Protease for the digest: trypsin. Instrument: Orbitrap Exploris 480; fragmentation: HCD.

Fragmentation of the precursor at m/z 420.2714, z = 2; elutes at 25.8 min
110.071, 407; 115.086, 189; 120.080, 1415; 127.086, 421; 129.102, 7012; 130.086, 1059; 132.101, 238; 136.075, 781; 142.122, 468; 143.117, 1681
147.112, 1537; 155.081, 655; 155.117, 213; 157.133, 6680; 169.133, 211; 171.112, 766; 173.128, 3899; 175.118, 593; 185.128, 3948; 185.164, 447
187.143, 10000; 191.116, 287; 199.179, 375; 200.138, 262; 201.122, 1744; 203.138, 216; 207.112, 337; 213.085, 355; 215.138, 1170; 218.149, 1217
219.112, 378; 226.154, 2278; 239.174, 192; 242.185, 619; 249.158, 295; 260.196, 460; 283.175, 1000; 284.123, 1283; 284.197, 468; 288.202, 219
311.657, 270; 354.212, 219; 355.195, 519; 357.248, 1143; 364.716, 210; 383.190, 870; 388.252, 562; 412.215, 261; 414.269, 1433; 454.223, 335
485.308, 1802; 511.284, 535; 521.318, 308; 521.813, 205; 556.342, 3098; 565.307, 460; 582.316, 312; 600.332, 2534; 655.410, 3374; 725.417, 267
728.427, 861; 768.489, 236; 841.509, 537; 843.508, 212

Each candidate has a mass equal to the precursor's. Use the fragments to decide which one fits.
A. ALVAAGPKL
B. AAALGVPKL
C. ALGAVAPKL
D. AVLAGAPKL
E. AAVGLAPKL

Best fit: A
The b and y ion matches total 10 for A, 4 for B, 6 for C, 8 for D and 4 for E.

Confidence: high, 99%
Annotated peaks: 132.101 = y1, 260.196 = y2, 357.248 = y3, 414.269 = y4, 485.308 = y5, 556.342 = y6, 655.410 = y7, 768.489 = y8, 185.128 = b2, 284.197 = b3, 242.185 = y2-H2O, 157.133 = a2, 283.175 = internal GPK, 354.212 = internal AGPK
Another precursor seems to contribute: TLSIIKPDAVAK, 3+, precursor 419.26. Ions: 147.112 = y1, 215.138 = b2, 218.149 = y2, 388.252 = y4, 600.332 = y6, 728.427 = y7, 841.509 = y8